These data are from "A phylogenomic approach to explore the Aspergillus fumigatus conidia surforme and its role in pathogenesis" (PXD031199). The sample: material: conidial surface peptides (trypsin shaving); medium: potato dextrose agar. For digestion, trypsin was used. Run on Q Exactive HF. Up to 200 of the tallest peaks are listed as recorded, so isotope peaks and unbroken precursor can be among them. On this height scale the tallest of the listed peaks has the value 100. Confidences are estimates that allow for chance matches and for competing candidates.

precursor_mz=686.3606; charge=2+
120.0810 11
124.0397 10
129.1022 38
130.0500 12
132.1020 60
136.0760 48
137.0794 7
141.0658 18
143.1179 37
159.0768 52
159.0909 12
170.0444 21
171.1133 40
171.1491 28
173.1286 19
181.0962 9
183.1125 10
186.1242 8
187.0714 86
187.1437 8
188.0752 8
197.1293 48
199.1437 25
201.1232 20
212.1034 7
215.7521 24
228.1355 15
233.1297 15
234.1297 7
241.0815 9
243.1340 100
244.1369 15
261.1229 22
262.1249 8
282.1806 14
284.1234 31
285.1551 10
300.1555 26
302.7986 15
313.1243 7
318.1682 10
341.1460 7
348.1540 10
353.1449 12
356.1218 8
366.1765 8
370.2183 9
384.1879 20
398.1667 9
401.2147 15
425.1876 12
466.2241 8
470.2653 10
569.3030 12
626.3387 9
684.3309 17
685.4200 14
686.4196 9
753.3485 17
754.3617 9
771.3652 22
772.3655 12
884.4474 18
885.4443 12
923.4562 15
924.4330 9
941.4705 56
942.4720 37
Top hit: KASNPADSLGLGEL
Estimated confidence: 99%
Modifications: none
Calculated mass: 1370.7042 Da
Share of listed intensity explained: 39%
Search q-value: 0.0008
Neutral mass: 1370.707 Da
Peptide ends: one end was not made by the enzyme
Residues the ladder does not order: K1-N4, P5-A6, G12-E13
Identified fragments: 132.10 y1; 183.11 b2-NH3; 228.14 int GLG; 243.13 y2-H2O; 244.14 y2-H2O 13C; 284.12 int PAD; 300.16 y3-H2O; 318.17 y3; 384.19 b4-NH3; 398.17 int NPAD; 401.21 b4; 470.27 y5-H2O; 569.30 b6; 684.33 b7; 753.35 b8-H2O; 771.37 b8; 772.37 b8 13C; 884.45 b9; 885.44 b9 13C; 923.46 b10-H2O; 941.47 b10; 942.47 b10 13C